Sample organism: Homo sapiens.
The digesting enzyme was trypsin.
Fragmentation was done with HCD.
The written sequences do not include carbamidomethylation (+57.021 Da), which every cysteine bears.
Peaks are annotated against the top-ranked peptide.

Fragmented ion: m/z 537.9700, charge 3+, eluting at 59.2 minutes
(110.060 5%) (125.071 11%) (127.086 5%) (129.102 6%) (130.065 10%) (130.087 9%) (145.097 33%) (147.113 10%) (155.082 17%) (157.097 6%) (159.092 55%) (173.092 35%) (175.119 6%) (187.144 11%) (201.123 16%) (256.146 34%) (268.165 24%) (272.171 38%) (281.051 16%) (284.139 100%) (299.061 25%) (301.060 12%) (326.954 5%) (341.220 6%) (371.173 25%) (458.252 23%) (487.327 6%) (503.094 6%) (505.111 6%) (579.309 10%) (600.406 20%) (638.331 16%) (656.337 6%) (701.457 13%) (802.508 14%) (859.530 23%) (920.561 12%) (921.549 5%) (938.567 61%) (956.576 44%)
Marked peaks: 147.11 y1 +K, 187.14 y3²⁺ +LL, 487.33 y4 +N, 600.41 y5 +L, 701.46 y6 +T, 802.51 y7 +T, 859.53 y8 +G, 956.58 y9 +P, 173.09 b2 +AT, 656.34 b6, 129.10 y1-H2O, 130.09 y1-NH3, 938.57 y9-H2O, 155.08 b2-H2O, 268.17 b3-H2O, 638.33 b6-H2O, 145.10 a2, 201.12 internal IS, 256.15 internal PW-CO, 284.14 internal PW, 341.22 internal LNL, 371.17 internal SPW, 159.09 immonium W
Ranking: {"ATISPWPGTTLNLLK": "90%"}
Mods: none
Formula: C75H122N18O21
Calculated mass: 1610.9032 Da
Precursor mass error: -9.3 ppm
Matched intensity: 74%
Backbone bonds with an ion: 9 of 14
Taxon: Homo sapiens
Stretches of unproven order: A1-T2, I3-W6